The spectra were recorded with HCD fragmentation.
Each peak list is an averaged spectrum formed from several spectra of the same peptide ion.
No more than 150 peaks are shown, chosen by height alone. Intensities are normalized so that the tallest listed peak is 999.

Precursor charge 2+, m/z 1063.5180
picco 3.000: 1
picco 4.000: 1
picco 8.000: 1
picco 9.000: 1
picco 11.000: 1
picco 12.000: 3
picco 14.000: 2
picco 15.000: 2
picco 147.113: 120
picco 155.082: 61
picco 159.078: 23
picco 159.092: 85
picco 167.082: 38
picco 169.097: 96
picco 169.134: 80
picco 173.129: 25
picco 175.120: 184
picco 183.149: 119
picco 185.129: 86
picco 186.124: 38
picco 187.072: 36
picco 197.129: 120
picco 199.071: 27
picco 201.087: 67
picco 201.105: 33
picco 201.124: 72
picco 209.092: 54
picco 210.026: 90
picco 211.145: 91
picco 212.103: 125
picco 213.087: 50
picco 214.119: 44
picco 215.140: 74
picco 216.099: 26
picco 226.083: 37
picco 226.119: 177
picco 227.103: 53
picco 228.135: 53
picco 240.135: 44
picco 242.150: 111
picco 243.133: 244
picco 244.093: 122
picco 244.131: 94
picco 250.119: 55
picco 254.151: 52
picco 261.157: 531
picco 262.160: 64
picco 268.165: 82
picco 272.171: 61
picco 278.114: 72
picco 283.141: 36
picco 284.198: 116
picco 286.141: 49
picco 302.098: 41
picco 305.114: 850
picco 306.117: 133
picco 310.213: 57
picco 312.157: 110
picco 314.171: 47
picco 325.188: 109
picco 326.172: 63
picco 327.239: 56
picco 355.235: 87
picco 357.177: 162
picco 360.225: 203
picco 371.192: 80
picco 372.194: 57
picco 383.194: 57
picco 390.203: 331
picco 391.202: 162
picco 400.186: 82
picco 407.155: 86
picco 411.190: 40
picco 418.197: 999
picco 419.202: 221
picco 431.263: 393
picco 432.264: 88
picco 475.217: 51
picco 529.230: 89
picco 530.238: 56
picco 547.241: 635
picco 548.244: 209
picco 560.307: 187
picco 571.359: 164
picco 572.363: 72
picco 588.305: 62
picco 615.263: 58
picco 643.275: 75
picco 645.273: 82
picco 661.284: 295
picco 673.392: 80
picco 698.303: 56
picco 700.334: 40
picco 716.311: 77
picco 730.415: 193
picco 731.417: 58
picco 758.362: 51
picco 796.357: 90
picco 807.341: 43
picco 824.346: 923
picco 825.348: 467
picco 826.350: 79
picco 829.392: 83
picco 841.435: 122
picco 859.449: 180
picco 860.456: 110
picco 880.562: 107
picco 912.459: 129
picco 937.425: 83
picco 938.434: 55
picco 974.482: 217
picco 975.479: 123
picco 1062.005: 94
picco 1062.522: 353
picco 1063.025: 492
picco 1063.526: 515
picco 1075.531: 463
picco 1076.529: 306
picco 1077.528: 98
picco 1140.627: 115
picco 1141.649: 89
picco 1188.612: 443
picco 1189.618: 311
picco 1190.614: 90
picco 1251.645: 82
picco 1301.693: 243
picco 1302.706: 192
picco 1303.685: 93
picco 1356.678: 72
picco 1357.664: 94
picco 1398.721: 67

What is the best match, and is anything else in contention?
1. EFLENY[Nitrosyl]LLTDEGLEAVNK [98%]

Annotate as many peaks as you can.
147.113: y1; 244.131: y2-NH3; 261.157: y2; 262.160: y2 13C; 302.098: DEG internal; 314.171: LEA internal; 357.177: LEN internal; 360.225: y3; 371.192: GLEA internal; 390.203: b3; 391.202: b3 13C; 431.263: y4; 432.264: y4 13C; 560.307: y5; 673.392: y6; 730.415: y7; 731.417: y7 13C; 807.341: b6-H2O; 859.449: y8; 860.456: y8 13C; 974.482: y9; 975.479: y9 13C; 1063.526: precursor(2+); 1075.531: y10; 1076.529: y10 13C; 1077.528: y10 13C2; 1188.612: y11; 1189.618: y11 13C; 1190.614: y11 13C2; 1301.693: y12; 1302.706: y12 13C

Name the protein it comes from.
Maltose/maltodextrin-binding periplasmic protein (malE, P0AEX9), residues 304 to 321.

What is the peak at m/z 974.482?
Assignment for m/z 974.482: y9, i.e. the last 9 residues (DEGLEAVNK), charge 1+.